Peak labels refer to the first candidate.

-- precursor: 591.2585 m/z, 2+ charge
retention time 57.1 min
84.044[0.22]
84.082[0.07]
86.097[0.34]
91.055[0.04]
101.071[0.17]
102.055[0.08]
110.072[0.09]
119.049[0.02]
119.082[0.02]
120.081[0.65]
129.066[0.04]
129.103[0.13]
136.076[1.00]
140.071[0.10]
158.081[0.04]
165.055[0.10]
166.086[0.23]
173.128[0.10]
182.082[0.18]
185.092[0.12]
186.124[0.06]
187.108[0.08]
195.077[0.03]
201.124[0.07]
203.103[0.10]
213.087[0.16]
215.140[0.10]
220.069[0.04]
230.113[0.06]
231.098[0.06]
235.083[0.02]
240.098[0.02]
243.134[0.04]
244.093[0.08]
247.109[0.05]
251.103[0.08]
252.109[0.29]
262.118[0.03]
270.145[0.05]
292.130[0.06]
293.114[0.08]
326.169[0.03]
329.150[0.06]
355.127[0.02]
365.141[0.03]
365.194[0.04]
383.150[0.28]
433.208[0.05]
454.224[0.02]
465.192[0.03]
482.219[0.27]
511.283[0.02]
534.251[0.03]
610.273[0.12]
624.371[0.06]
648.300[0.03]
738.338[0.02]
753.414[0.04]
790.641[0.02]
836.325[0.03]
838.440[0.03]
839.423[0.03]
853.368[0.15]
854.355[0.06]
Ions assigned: [(84.044, "imm Q-NH3"), (101.071, "imm Q"), (110.072, "imm H"), (120.081, "imm F"), (136.076, "imm Y"), (166.086, "y1"), (235.083, "b2-NH3"), (244.093, "QD internal"), (252.109, "b2"), (329.150, "y2"), (365.141, "b3-H2O"), (383.150, "b3"), (454.224, "a4"), (465.192, "b4-NH3"), (482.219, "b4"), (610.273, "b5"), (738.338, "b6"), (853.368, "b7")]
Candidates: {"NHMVQQDYF": "secure"}
Chemical formula: C52H72N14O16S; Calculated monoisotopic mass: 1180.4971 Da; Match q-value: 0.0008; Protein match: Ran GTPase-activating protein 1 (RANGAP1, P46060); Organism: Homo sapiens; Precursor neutral mass: 1180.502 Da

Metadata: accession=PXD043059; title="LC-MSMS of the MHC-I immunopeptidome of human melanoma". The biological material was derived from Homo sapiens. The sample: extract: MHC class I immunoprecipitated peptides. Prep note: protease digestion skipped. MS instrument: orbitrap.